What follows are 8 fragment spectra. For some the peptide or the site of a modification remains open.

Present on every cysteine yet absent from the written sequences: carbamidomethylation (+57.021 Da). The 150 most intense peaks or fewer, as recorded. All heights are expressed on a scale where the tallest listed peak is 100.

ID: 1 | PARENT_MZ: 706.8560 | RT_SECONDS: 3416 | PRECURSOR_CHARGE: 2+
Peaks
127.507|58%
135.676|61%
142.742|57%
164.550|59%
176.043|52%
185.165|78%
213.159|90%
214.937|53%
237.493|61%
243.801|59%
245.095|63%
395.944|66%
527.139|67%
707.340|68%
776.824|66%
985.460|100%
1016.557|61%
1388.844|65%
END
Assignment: LVNTPYVDNSYK (60%)
Peaks accounted for: y8 (985.46) | b2 (213.16) | a2 (185.17)

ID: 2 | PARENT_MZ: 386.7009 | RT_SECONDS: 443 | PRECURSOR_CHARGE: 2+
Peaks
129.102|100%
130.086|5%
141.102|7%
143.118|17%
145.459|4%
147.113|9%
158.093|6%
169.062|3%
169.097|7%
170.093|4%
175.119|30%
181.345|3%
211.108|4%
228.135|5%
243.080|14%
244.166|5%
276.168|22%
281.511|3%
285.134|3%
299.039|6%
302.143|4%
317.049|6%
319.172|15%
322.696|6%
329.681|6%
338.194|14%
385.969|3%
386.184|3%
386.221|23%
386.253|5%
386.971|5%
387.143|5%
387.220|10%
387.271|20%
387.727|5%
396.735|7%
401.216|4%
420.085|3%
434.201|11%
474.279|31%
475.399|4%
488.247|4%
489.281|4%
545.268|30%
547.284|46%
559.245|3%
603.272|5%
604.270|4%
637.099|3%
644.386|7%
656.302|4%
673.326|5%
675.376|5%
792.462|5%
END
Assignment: VQGPDTR (85%)
Modified residues: none | Chemical formula: C31H53N11O12 | Theoretical neutral mass: 771.3875 Da | Protein match: Protein TANC1 (TANC1, Q9C0D5) | Protein positions: 1694-1700
Peaks accounted for: y1 (175.12) | y2 (276.17) | y4 (488.25) | y5 (545.27) | y6 (673.33) | b2 (228.14) | y1-NH3 (158.09) | y6-NH3 (656.30) | b2-NH3 (211.11)

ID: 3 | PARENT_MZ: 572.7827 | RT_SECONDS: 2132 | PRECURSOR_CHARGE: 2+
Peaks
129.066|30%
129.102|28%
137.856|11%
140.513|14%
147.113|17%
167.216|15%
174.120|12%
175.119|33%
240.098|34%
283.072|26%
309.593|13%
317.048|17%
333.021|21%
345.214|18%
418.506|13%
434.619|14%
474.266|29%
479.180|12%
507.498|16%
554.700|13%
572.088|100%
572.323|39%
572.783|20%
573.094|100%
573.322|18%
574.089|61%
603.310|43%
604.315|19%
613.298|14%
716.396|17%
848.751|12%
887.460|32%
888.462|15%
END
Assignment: unassigned

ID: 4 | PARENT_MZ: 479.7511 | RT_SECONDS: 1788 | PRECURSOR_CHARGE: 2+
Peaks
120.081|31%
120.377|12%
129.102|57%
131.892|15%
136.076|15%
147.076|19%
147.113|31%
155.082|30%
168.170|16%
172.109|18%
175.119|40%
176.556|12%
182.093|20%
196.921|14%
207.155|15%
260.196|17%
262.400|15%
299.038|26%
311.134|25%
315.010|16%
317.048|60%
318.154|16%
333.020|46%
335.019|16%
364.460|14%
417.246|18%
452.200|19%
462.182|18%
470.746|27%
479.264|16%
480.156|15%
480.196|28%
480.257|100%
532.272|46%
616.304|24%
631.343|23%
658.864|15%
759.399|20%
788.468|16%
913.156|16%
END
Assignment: none found

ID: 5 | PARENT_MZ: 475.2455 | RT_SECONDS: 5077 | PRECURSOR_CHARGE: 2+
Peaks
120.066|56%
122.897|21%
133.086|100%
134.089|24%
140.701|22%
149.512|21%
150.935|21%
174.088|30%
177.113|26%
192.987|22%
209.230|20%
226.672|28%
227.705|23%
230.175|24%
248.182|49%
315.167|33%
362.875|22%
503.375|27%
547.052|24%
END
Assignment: NSLLSLSDT (40%)
Peaks accounted for: y1 (120.07) | b3 (315.17) | a2 (174.09)

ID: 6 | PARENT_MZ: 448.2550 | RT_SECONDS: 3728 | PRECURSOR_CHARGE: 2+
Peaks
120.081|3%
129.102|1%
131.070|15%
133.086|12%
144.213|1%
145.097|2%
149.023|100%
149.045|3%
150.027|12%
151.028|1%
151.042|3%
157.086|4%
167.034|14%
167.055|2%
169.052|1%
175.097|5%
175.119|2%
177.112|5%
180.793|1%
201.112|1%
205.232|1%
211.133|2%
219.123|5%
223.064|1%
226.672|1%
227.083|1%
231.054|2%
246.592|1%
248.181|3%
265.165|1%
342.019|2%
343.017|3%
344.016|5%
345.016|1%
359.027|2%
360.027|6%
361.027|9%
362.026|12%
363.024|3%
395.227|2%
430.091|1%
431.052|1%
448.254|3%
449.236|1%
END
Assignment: no reliable match

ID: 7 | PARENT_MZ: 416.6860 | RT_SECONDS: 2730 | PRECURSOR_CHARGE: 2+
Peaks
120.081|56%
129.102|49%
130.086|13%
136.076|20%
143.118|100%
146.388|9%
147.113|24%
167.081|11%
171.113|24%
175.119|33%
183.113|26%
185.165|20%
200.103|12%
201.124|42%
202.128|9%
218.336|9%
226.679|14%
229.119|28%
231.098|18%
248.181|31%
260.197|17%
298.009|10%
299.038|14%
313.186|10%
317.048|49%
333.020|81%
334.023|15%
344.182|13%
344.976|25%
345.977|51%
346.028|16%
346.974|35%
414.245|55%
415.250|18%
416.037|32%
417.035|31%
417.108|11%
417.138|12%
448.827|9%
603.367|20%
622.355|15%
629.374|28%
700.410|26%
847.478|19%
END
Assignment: unknown

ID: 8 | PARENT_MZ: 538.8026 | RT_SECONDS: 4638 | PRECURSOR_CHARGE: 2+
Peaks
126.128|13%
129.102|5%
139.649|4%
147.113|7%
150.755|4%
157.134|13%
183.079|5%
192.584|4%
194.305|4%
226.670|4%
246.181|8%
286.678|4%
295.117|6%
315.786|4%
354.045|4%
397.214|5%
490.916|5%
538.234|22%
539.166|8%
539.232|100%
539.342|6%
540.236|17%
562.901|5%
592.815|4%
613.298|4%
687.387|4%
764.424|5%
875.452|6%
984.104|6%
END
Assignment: none found

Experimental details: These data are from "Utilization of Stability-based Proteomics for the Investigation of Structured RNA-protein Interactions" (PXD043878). Source organism: Homo sapiens. Sample details: strain: LNCaP; material: nuclear lysate. The protein sample was treated with trypsin for digestion. Run on Orbitrap Exploris 480, fragmented with HCD.